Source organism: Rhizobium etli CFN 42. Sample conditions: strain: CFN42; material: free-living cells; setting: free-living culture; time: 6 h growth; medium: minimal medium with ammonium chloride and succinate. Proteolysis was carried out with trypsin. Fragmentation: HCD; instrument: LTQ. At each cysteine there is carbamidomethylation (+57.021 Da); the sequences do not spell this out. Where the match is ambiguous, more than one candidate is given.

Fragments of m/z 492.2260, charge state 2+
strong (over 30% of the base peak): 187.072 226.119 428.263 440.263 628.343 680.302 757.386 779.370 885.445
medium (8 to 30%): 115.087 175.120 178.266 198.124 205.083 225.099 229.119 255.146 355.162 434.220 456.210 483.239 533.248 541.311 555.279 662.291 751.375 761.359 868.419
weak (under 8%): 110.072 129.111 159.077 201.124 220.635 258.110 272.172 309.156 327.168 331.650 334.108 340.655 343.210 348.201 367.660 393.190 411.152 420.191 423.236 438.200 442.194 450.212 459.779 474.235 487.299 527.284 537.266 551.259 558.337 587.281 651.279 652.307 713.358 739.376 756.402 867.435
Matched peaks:
y2	205.083
b2	225.099
b4	393.190
b5	450.212
b6	551.259
b7	680.302
b7^2+	340.655
b8	779.370
y2-H2O	187.072
b6-H2O	533.248
b7-H2O^2+	331.650
b8-H2O	761.359
a7	652.307
a8	751.375
int(PAG)	226.119
int(PAGT)	327.168
int(PAGTE)	456.210
int(PAGTEV)	555.279
imm(H)	110.072
Rank 1: SHPAGTEVEG (near certain)
Mods: none; Formula: C40H62N12O17; Precursor error: +1.9 ppm; Share of listed intensity explained: 44%; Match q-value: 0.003; From protein: 30S ribosomal protein S1 (rpsA, Q2KE13); Location: 366-375; Species: Rhizobium etli